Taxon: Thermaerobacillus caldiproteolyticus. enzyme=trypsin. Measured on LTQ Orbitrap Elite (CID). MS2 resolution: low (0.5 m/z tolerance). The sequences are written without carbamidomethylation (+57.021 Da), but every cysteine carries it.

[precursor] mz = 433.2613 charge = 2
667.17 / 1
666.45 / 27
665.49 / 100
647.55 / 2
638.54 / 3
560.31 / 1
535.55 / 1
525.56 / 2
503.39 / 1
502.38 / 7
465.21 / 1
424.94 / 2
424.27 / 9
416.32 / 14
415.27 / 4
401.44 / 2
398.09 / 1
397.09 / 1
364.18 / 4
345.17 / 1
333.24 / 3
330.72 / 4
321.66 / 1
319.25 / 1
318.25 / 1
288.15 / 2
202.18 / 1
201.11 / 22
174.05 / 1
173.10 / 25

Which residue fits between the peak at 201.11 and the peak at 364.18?
The interval measures 163.07 and matches tyrosine (Y), residue mass 163.06.

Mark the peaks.
173.10 a2, 201.11 b2, 288.15 y2, 333.24 y5++, 364.18 b3, 401.44 y3, 424.27 precursor-H2O++, 502.38 y4, 503.39 y4 isotope, 665.49 y5, 666.45 y5 isotope

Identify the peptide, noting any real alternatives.
TVYTILR
Match confidence: 0.99
Not ruled out: nothing close

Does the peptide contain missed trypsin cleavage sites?
It has none.

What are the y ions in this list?
y2, y3, y4 and y5.